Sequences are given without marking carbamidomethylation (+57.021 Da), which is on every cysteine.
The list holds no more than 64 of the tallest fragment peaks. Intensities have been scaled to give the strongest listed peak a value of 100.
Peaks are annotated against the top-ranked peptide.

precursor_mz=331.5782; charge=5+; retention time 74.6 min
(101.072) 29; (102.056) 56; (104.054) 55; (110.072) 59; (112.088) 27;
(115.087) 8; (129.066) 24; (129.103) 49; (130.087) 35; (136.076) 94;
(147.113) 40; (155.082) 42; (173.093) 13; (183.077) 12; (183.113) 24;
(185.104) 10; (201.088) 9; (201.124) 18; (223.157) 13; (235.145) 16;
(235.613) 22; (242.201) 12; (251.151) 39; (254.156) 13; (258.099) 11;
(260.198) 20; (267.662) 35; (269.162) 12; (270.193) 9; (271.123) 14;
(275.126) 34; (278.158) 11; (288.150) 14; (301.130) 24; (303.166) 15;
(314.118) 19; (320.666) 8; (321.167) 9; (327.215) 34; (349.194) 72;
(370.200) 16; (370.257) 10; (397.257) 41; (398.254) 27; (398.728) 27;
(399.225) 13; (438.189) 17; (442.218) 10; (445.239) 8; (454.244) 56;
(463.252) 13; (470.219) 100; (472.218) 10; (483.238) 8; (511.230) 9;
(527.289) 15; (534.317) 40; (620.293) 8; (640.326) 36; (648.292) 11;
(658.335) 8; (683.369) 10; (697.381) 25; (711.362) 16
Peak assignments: b4-H2O at 470.22, imm(Y) at 136.08, y5 2+ at 349.19, imm(H) at 110.07, a1 at 102.06, y7-H2O 2+ at 454.24, imm(M) at 104.05, y1-H2O at 129.10, y3 at 397.26, y4 at 534.32, y1 at 147.11, int(HL) at 251.15, b6-H2O at 640.33, y1-NH3 at 130.09, y4 2+ at 267.66, int(RIG) at 327.22, int(HH) at 275.13, int(GA-CO) at 101.07, int(RIGA) at 398.25, y6 2+ at 398.73, imm(R-NH3) at 112.09, y5 at 697.38, int(YH) at 301.13, int(GA) at 129.07, b4-H2O 2+ at 235.61, y2 at 260.20, b3-H2O at 314.12, int(YHH) at 438.19, b7-H2O at 711.36, int(MR) at 288.15, int(HL-CO) at 223.16, y7 2+ at 463.25, a2 at 173.09, int(RI-CO) at 242.20, b2-H2O at 183.08, b2 at 201.09, int(RI) at 270.19, b6-H2O 2+ at 320.67, b6 at 658.34
Candidates:
1. EAMRIGAEVYHHLK: 99%
Modified residues: none; Molecular formula: C73H116N22O20S; Theoretical neutral mass: 1652.8457 Da; Bond coverage: 9 of 13; Source protein: Beta-enolase (ENO3, P13929); Protein's organism: Homo sapiens; Observed mass: 1652.855 Da

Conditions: Organism: Homo sapiens. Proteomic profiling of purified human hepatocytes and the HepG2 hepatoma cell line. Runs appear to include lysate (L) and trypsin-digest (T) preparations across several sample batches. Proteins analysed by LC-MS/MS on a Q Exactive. Experimental condition: method: Q Exactive, LC-MS/MS. Digested with trypsin. MS2 fragmentation method: HCD.